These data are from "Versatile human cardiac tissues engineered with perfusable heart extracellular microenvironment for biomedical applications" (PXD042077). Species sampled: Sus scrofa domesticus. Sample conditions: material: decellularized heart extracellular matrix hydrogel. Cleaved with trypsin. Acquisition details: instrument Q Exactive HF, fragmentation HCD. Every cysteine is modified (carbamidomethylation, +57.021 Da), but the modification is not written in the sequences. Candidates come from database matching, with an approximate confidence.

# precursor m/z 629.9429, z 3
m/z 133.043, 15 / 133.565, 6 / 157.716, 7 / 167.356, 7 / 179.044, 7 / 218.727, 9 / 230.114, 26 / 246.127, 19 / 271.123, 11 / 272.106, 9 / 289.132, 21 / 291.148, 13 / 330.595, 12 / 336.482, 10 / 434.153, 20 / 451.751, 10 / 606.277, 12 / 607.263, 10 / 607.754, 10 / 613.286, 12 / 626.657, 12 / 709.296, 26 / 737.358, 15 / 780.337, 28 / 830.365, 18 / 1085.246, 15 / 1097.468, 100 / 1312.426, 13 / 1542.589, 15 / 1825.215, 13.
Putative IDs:
1) TQCLCKPGYAGTSCER | strong
Monoisotopic mass: 1886.8073 Da
Intensity explained: 45%
Backbone bonds with an ion: 5 of 15
Peak annotations:
1097.468  y10
780.337  y7
230.114  b2
709.296  y6
434.153  int. CLC
133.043  immonium C(cam)
613.286  y11(2+)